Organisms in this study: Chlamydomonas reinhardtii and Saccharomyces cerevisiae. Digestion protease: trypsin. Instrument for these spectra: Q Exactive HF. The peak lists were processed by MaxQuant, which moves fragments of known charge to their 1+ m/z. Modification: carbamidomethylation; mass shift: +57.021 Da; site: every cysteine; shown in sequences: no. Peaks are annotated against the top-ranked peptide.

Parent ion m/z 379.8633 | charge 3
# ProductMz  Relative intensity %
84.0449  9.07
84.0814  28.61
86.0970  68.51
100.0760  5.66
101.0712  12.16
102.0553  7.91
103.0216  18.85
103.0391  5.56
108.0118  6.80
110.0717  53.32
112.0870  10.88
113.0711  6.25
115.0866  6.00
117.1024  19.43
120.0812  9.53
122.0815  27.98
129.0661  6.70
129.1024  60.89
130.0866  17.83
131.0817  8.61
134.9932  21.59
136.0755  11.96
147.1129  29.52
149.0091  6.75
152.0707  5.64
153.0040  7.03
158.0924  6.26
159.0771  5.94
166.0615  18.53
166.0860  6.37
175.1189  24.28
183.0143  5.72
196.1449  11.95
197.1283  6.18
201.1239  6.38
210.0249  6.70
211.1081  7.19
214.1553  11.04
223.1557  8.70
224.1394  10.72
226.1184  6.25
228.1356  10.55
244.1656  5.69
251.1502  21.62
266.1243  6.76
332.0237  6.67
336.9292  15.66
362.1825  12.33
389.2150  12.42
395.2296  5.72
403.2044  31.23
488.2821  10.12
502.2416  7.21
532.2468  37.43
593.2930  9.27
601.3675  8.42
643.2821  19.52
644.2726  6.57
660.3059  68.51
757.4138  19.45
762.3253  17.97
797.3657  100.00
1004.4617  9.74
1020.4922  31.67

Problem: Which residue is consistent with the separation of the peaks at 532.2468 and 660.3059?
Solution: Observed 128.0591, residue mass 128.0586, matched to glutamine (Q).

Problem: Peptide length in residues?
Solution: 10 residues in total.

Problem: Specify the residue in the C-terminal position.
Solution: It is arginine (R).

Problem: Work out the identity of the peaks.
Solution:
175.1189: y1
403.2044: y4
532.2468: y5
660.3059: y6
797.3657: y7
228.1356: b2
158.0924: y1-NH3
643.2821: y6-NH3
1020.4922: y9-H2O
211.1081: b2-NH3
223.1557: int. IH-CO
251.1502: int. IH
266.1243: int. HQ
84.0449: E-H2O immonium
86.0970: L/I immonium
101.0712: Q immonium
102.0553: E immonium
110.0717: H immonium
112.0870: R-NH3 immonium

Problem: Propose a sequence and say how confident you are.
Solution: VQIHQEGNGR, near certain, 99%

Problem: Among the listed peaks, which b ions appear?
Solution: b2.

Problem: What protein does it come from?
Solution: CCR4-Not complex 3'-5'-exoribonuclease subunit Ccr4 (CCR4, P31384, Saccharomyces cerevisiae), residues 731 to 740.